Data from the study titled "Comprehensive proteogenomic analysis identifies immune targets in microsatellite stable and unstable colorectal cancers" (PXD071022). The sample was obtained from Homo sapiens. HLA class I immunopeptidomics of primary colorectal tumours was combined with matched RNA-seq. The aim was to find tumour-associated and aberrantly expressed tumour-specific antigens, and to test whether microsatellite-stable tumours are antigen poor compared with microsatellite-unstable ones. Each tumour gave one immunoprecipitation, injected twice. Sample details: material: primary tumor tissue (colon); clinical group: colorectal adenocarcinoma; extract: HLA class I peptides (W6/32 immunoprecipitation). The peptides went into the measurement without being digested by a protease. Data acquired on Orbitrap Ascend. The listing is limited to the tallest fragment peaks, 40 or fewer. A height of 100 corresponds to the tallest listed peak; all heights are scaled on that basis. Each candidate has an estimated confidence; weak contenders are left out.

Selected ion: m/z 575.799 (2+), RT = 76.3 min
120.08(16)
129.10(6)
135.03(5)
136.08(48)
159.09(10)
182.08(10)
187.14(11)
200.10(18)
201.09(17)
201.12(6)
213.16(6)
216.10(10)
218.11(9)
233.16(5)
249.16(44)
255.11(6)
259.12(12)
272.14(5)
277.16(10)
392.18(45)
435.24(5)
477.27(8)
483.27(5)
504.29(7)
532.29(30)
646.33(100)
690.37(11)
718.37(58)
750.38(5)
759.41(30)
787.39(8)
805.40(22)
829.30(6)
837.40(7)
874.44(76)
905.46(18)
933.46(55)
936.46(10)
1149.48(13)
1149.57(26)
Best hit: YLDIPNPRY [0.99]
Mods: none | Formula: C54H79N13O15 | Calculated monoisotopic mass: 1149.5819 Da | Share of listed intensity explained: 46% | Source protein: Citron Rho-interacting kinase (CIT, O14578) | Protein positions: 1865-1873 | Measured neutral mass: 1149.583 Da | Residues the ladder does not order: Y1-L2, P5-N6, P7-R8
Peak assignments:
120.08(16) = ?
129.10(6) = ?
135.03(5) = ?
136.08(48) = imm Y
159.09(10) = ?
182.08(10) = y1
187.14(11) = ?
200.10(18) = ?
201.09(17) = ?
201.12(6) = ?
213.16(6) = ?
216.10(10) = ?
218.11(9) = ?
233.16(5) = ?
249.16(44) = a2
255.11(6) = ?
259.12(12) = ?
272.14(5) = ?
277.16(10) = b2
392.18(45) = b3
435.24(5) = y3
477.27(8) = ?
483.27(5) = ?
504.29(7) = ?
532.29(30) = ?
646.33(100) = y5
690.37(11) = ?
718.37(58) = ?
750.38(5) = ?
759.41(30) = y6
787.39(8) = ?
805.40(22) = ?
829.30(6) = ?
837.40(7) = ?
874.44(76) = y7
905.46(18) = ?
933.46(55) = ?
936.46(10) = ?
1149.48(13) = ?
1149.57(26) = ?